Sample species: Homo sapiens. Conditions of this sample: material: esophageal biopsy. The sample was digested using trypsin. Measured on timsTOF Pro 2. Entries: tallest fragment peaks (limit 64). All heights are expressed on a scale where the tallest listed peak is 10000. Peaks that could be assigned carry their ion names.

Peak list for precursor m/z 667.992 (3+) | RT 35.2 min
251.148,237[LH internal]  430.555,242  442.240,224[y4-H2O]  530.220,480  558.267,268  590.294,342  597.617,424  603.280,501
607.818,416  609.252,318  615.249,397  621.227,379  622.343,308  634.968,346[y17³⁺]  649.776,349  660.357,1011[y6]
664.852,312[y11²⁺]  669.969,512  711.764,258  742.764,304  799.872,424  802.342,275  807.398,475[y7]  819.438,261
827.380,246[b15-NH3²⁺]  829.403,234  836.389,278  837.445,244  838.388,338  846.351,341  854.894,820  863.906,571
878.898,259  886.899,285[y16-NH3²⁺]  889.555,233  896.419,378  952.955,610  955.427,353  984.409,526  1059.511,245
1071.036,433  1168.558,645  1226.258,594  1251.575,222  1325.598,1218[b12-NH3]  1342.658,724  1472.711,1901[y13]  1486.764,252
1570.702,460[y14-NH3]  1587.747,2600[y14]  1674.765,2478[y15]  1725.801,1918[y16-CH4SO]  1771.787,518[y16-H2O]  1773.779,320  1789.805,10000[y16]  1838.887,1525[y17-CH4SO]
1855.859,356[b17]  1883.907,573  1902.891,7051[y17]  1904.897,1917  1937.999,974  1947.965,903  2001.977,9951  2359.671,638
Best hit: VLDSDGSDRLHM(+15.99)SLQQGK
Probability: 0.99
Chemical formula: C81H136N26O31S | Share of listed intensity explained: 52% | Bonds covered: 9 of 17 | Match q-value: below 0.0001 | Source protein: BAR/IMD domain-containing adapter protein 2 (BAIAP2, Q9UQB8) | Residues: 434-451 | Precursor neutral mass: 2000.954 Da